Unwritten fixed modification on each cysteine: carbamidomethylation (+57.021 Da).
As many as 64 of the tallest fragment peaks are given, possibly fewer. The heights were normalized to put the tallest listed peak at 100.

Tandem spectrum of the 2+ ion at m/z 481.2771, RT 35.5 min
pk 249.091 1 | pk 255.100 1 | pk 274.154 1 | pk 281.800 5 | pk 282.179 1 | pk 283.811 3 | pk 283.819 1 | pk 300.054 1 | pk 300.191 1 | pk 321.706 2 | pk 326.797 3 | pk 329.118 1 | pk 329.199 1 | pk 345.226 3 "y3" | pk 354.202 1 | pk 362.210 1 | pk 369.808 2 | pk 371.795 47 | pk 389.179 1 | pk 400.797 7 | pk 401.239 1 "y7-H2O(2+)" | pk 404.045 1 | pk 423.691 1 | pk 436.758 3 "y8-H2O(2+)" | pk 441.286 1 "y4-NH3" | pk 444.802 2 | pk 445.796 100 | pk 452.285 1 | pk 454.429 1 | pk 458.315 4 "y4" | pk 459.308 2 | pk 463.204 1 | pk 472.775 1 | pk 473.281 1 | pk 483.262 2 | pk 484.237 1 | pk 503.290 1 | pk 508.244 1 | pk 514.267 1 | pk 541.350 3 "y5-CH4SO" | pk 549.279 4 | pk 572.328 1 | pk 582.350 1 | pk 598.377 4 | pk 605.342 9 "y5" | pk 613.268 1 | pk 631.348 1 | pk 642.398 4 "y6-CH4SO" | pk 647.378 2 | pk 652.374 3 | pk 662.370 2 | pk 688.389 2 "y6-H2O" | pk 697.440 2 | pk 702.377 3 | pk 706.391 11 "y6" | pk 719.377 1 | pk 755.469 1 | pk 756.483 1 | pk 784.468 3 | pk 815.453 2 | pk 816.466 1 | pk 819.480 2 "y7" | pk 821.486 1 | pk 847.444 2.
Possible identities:
1. AALTM[Oxidation]IGLR	fairly confident, 90%
Elemental formula: C41H76N12O12S; Calculated monoisotopic mass: 960.5426 Da; Matched intensity: 15%; Bond coverage: 5 of 8; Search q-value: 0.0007; From protein: 6,7-dimethyl-8-ribityllumazine synthase 1 (ribH1, Q57DY1); Location: 144-152; Species: Brucella abortus; Neutral mass: 960.540 Da; Order taken from the database: G7-R9

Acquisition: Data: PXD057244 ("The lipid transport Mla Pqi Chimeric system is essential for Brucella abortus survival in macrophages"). Origin (species): Brucella abortus. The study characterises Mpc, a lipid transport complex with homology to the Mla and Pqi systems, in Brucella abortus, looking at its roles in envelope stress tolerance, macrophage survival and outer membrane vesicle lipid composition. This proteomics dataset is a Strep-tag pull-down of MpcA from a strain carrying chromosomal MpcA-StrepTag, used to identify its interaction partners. Sample conditions: material: cell lysate; extract: Strep-tag affinity pull-down of MpcA (MagStrep XT beads). Digestion: trypsin. Tandem mass spectra were obtained on timsTOF Pro.